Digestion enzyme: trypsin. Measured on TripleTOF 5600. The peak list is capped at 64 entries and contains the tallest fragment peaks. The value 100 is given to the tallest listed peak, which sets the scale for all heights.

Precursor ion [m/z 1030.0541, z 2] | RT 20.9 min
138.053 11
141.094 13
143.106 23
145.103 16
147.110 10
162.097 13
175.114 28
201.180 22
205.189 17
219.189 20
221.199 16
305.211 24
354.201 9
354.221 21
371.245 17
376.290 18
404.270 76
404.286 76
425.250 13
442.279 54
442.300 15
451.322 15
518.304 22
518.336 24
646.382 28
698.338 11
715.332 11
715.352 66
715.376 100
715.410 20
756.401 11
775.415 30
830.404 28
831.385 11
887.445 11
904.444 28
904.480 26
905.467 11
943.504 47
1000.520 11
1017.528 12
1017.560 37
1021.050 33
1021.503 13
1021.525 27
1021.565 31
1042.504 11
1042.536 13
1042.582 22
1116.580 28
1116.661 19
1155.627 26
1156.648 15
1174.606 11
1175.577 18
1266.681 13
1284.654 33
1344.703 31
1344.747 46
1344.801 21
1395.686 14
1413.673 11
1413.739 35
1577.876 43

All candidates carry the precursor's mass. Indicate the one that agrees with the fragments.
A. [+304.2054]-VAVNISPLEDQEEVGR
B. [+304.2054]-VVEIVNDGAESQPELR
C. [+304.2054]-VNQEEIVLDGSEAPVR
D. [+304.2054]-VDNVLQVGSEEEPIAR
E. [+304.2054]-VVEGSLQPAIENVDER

Option C. Matched b and y ions: 1 for A, 1 for B, 13 for C, 1 for D and 2 for E.

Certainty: confident, 99%
Peak identities: y3 371.25; a1 376.29; b1 404.29; y4-NH3 425.25; y4 442.28; b3 646.38; y7-NH3 698.34; y7 715.38; b4 775.42; y8 830.40; b5-NH3 887.45; b5 904.48; b6-NH3 1000.52; b6 1017.56; precursor-H2O++ 1021.05; precursor-NH3++ 1021.53; y10 1042.54; y11 1155.63; y12-H2O 1266.68; b9 1344.75; y13-H2O 1395.69; y13 1413.74